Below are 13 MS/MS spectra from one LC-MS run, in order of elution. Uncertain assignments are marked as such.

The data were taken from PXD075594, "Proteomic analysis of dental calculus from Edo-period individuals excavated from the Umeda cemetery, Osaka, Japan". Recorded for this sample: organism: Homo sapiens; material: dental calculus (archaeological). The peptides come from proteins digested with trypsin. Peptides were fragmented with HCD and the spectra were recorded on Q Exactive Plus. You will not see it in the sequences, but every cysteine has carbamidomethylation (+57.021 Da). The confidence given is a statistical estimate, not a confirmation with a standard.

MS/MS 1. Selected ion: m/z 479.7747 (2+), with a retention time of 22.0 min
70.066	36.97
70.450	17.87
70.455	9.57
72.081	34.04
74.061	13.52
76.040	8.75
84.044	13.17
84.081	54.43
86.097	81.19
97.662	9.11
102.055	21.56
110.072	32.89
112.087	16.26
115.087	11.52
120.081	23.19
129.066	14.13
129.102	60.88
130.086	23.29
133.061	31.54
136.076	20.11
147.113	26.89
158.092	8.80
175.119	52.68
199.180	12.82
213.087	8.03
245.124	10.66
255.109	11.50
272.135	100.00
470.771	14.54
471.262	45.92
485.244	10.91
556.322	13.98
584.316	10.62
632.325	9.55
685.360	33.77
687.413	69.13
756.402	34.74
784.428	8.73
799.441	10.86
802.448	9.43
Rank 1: RN(deam)NVVLSR (confidence 99%)
Neutral mass: 957.535 Da
Order not fixed by the main ion series: N3-V4, L6-S7
Fragment matches: 72.081 is V immonium, 86.097 is L/I immonium, 112.087 is R-NH3 immonium, 158.092 is y1-NH3, 175.119 is y1, 245.124 is y2-NH3, 255.109 is b2-NH3, 272.135 is b2, 470.771 is parent-H2O(2+), 471.262 is parent-NH3(2+), 485.244 is b4, 556.322 is a5, 584.316 is b5, 687.413 is y6, 784.428 is b7, 802.448 is y7

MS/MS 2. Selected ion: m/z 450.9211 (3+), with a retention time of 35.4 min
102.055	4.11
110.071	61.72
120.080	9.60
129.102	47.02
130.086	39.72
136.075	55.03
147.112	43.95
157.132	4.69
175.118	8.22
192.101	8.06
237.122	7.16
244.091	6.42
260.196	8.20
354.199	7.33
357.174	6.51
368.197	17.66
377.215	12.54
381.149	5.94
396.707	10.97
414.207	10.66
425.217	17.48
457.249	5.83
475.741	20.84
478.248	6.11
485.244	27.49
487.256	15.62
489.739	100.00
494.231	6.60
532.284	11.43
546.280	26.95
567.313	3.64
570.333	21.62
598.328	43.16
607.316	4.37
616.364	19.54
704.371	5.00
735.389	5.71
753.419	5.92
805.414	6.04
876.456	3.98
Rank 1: none found
Neutral mass: 1349.741 Da

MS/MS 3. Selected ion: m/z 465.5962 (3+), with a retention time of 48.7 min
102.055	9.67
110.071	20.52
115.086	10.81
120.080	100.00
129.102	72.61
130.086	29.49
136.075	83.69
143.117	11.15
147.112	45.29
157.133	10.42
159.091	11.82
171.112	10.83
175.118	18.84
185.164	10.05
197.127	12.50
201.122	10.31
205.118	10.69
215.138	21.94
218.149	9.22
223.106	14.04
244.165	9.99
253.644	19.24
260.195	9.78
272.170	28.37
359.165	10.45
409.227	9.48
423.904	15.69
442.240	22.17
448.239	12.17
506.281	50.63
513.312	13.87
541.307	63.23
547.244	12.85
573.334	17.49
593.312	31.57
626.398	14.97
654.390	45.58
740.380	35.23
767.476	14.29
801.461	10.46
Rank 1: ARDVVIFSPHPR isolated at M+1 (confidence 99%)
Neutral mass: 1393.767 Da (M+1 peak)
Order not fixed by the main ion series: A1-V4
Fragment matches: 110.071 is H immonium, 120.080 is F immonium, 175.118 is y1, 205.118 is y3(2+), 253.644 is y4(2+), 272.170 is y2, 409.227 is y3, 442.240 is b4, 506.281 is y4, 513.312 is a5, 541.307 is b5, 593.312 is y5, 626.398 is a6, 654.390 is b6, 740.380 is y6, 801.461 is b7

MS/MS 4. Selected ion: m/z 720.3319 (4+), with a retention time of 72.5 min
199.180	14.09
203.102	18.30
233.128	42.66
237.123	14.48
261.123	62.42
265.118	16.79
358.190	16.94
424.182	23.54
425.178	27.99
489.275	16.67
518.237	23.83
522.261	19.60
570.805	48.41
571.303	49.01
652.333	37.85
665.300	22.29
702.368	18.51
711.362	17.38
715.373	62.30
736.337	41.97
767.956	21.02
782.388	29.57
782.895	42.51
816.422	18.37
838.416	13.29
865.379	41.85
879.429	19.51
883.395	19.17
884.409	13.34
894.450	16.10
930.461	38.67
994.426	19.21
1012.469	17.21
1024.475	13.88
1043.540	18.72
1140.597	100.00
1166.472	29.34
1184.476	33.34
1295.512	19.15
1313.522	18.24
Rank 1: EYSRFAEEGDEPYYPINTPEDRAK isolated at M+2 (confidence 90%)
Neutral mass: 2877.298 Da (M+2 peak)
Order not fixed by the main ion series: E1-E7, E8-D10, P12-Y13, P19-E20, D21-K24
Fragment matches: 233.128 is internal PY-CO, 261.123 is internal PY, 265.118 is a2, 358.190 is y6(2+), 424.182 is internal PYY, 489.275 is y4, 518.237 is b4-H2O, 570.805 is y10(2+), 571.303 is y10(2+) iso1, 652.333 is y11(2+), 665.300 is y17(3+), 715.373 is y6, 736.337 is b6-H2O, 782.388 is y13(2+), 782.895 is y13(2+) iso1, 816.422 is y7, 838.416 is y14-NH3(2+), 865.379 is b7-H2O, 883.395 is b7, 930.461 is y8, 994.426 is b8-H2O, 1043.540 is y9, 1140.597 is y10, 1166.472 is b10-H2O, 1184.476 is b10, 1295.512 is b11-H2O, 1313.522 is b11

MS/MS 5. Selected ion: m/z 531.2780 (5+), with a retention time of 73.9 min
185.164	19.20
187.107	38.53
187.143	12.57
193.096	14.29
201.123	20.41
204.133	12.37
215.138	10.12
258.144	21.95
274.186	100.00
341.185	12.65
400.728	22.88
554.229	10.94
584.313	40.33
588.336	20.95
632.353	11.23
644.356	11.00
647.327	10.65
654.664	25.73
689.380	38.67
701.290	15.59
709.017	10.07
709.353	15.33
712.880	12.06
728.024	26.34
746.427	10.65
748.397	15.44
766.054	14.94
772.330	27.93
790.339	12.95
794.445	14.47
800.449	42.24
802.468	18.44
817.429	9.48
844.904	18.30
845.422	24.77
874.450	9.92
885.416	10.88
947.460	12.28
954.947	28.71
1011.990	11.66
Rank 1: SVAVIGYGSQGHAHALSLRDSGVDVR isolated at M+1 (confidence 85%)
Neutral mass: 2651.354 Da (M+1 peak)
Order not fixed by the main ion series: S1-V2, V4-I5, G8-H12, A15-D24, V25-R26
Fragment matches: 187.107 is b2, 258.144 is b3, 274.186 is y2, 644.356 is y12(2+), 654.664 is y19(3+), 709.017 is y20(3+), 709.353 is b15-H2O(2+), 712.880 is y13(2+), 728.024 is y21(3+), 748.397 is y14(2+)

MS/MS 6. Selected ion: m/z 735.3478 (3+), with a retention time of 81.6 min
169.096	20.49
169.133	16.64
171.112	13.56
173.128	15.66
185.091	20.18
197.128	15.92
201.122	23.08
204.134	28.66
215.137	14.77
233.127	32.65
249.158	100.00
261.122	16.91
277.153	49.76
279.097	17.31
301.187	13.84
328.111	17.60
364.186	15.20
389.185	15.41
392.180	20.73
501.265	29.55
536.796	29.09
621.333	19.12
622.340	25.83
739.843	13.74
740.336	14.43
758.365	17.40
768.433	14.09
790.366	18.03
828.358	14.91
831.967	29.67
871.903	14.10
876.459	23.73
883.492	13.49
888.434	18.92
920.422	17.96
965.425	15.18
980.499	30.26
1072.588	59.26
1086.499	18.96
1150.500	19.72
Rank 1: YLSPYTGSAIGQHWM(ox)YQGK isolated at M+1 (confidence 99%)
Neutral mass: 2203.022 Da (M+1 peak)
Order not fixed by the main ion series: Y1-L2, G7-I10, G11-Q12, W14-Q17, G18-K19
Fragment matches: 204.134 is y2, 249.158 is a2, 277.153 is b2, 364.186 is b3, 739.843 is y13(2+), 758.365 is y14-CH4SO(2+), 790.366 is y14(2+), 828.358 is y6, 871.903 is y15(2+), 920.422 is y16(2+), 965.425 is y7, 1086.499 is y9-CH4SO, 1150.500 is y9

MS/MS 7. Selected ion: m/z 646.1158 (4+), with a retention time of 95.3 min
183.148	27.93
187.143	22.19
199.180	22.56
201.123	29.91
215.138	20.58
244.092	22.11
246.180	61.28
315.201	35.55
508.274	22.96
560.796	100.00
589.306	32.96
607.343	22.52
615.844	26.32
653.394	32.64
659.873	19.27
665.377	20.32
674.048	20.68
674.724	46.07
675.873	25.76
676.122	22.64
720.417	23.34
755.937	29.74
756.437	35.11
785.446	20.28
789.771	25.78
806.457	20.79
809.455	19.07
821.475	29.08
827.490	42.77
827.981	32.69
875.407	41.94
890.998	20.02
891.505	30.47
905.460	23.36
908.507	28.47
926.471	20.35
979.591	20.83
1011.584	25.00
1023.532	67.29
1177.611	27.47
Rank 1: YGLNIHEVPVKVPLRETFTAPAK isolated at M+2 (confidence 60%)
Neutral mass: 2580.434 Da (M+2 peak)
Fragment matches: 201.123 is y2-NH3, 315.201 is y3, 615.844 is y11(2+), 665.377 is y12(2+), 720.417 is y13-H2O(2+), 827.490 is y15(2+), 926.471 is b8, 1023.532 is b9

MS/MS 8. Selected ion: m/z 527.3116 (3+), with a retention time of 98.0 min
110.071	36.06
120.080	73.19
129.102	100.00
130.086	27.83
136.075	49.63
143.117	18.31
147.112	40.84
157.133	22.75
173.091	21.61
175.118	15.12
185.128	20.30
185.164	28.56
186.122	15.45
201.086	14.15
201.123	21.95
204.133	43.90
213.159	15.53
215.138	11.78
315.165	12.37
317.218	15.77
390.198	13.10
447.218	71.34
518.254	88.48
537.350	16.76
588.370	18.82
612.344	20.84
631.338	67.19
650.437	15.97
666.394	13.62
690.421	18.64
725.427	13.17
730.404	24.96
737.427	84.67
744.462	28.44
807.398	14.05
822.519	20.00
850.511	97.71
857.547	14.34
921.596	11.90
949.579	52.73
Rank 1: AQ(deam)PRVLAIVLAGGEGK (confidence 98%)
Neutral mass: 1578.913 Da
Order not fixed by the main ion series: A1-Q2, P3-L6, G13-E14
Fragment matches: 129.102 is y1-H2O, 130.086 is y1-NH3, 147.112 is y1, 157.133 is internal LA-CO, 173.091 is a2, 185.128 is internal LA, 185.164 is internal VL-CO, 186.122 is y2-H2O, 201.086 is b2, 204.133 is y2, 213.159 is internal VL, 315.165 is y3-H2O, 390.198 is y4, 447.218 is y5, 518.254 is y6, 537.350 is internal PRVLA, 631.338 is y7, 666.394 is b6, 690.421 is y14(2+), 730.404 is y8, 737.427 is b7, 822.519 is a8, 850.511 is b8, 949.579 is b9

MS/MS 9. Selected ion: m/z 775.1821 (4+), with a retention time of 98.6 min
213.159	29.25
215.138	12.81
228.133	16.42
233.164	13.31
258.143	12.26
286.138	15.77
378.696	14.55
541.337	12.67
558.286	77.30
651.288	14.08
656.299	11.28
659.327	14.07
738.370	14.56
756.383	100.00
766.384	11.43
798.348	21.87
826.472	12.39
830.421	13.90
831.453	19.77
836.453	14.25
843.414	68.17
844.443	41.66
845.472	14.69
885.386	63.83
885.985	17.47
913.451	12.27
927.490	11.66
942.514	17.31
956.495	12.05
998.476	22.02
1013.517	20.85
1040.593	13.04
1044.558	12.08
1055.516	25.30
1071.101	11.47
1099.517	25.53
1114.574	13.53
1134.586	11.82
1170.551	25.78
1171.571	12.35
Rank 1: AKIDITTTPTETTGKLVLVTGISPTPAGEGK isolated at M+1 (confidence 90%)
Neutral mass: 3096.699 Da (M+1 peak)
Order not fixed by the main ion series: A1-I5, T6-L16, L18-V19, P26-K31
Fragment matches: 213.159 is internal LV, 215.138 is internal IT, 258.143 is internal VTG, 286.138 is internal SPT, 378.696 is y8(2+), 541.337 is b5, 558.286 is y6, 659.327 is y7, 738.370 is y8-H2O, 756.383 is y8, 826.472 is b8-H2O, 836.453 is b16(2+), 843.414 is y9, 885.985 is b17(2+), 956.495 is y10, 1013.517 is y11, 1071.101 is b21(2+), 1114.574 is y12

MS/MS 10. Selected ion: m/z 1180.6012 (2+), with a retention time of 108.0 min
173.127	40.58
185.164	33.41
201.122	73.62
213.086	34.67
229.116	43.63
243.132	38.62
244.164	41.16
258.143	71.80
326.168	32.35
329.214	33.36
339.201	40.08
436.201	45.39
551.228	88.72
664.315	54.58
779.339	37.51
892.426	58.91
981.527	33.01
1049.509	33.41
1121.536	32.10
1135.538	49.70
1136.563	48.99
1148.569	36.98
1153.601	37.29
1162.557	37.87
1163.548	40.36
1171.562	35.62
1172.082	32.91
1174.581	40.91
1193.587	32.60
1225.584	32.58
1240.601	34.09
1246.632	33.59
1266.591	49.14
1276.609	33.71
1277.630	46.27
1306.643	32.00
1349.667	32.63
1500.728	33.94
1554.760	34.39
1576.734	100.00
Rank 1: TVGVIANQPNVMSGVLDIDSSDK isolated at M+1 (confidence 90%)
Neutral mass: 2359.188 Da (M+1 peak)
Order not fixed by the main ion series: T1-V2, V4-Q8, P9-V11, S13-V15, S20-K23
Fragment matches: 173.127 is a2, 201.122 is b2, 229.116 is internal LD, 258.143 is b3, 339.201 is b4-H2O, 436.201 is y4, 551.228 is y5, 664.315 is y6, 779.339 is y7, 892.426 is y8, 1135.538 is y11, 1171.562 is parent-NH3(2+), 1266.591 is y12, 1576.734 is y15

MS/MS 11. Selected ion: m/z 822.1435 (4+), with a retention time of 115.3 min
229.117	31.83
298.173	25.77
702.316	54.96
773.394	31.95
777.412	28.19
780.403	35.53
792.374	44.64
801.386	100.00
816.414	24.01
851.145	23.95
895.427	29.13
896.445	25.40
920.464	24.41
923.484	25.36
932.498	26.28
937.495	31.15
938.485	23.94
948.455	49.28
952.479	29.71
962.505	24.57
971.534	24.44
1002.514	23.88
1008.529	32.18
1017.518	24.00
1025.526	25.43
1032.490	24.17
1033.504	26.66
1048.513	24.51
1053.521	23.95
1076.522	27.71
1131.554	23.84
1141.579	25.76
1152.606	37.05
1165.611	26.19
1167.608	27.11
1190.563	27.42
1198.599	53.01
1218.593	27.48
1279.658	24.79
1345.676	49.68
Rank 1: DRDIAMVFQNYALYPHMSVHDNMGFALK isolated at M+2 (confidence 90%)
Neutral mass: 3284.545 Da (M+2 peak)
Order not fixed by the main ion series: D1-M6, Y11-Y14, P15-M17, N22-K28
Fragment matches: 702.316 is b6, 773.394 is a7, 780.403 is y7, 792.374 is y14(2+), 801.386 is b7, 895.427 is y8, 920.464 is a8, 948.455 is b8, 1032.490 is y9, 1048.513 is a9, 1076.522 is b9, 1131.554 is y10, 1190.563 is b10, 1218.593 is y11

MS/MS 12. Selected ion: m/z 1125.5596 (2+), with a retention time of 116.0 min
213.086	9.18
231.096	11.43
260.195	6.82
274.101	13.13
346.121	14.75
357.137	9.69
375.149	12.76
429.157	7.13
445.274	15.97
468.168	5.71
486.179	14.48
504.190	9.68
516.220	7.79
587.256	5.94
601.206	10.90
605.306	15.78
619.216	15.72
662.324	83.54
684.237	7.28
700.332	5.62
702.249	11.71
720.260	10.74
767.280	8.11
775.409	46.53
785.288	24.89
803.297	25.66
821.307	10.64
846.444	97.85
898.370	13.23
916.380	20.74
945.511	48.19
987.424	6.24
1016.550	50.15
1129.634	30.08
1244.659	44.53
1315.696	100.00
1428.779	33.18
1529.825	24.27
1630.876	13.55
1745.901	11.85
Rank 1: SGETEDTTIADLAVALGCGQIK isolated at M+1 (confidence 99%)
Neutral mass: 2249.105 Da (M+1 peak)
Order not fixed by the main ion series: S1-E3, G19-Q20, I21-K22
Fragment matches: 213.086 is internal ET-H2O, 231.096 is internal ET, 260.195 is y2, 274.101 is b3, 346.121 is internal TED, 357.137 is b4-H2O, 375.149 is b4, 445.274 is y4, 486.179 is b5-H2O, 504.190 is b5, 601.206 is b6-H2O, 605.306 is y5, 619.216 is b6, 662.324 is y6, 702.249 is b7-H2O, 720.260 is b7, 775.409 is y7, 803.297 is b8-H2O, 821.307 is b8, 846.444 is y8, 916.380 is b9-H2O, 945.511 is y9, 987.424 is b10-H2O, 1016.550 is y10, 1129.634 is y11, 1244.659 is y12, 1315.696 is y13, 1428.779 is y14, 1529.825 is y15, 1630.876 is y16, 1745.901 is y17

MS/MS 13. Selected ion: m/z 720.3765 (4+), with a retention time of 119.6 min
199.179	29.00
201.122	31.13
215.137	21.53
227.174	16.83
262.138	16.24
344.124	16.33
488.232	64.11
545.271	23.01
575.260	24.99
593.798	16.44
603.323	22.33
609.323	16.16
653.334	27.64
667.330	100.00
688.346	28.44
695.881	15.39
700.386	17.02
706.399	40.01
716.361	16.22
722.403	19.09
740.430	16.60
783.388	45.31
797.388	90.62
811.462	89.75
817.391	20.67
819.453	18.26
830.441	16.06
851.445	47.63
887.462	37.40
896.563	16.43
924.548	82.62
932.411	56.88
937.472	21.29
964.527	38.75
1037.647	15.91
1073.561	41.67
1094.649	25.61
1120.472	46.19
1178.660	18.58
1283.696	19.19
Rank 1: ARLFDGRSGEPFPYPISVGYMYILK isolated at M+2 (confidence 90%)
Neutral mass: 2877.477 Da (M+2 peak)
Order not fixed by the main ion series: A1-D5, G6-E10, P13-Y14, P15-I16, S17-V18, Y20-K25
Fragment matches: 545.271 is b10(2+), 593.798 is b11(2+), 603.323 is b5, 667.330 is b12(2+), 797.388 is b14(2+), 830.441 is y6, 887.462 is y7, 1073.561 is y9, 1283.696 is y11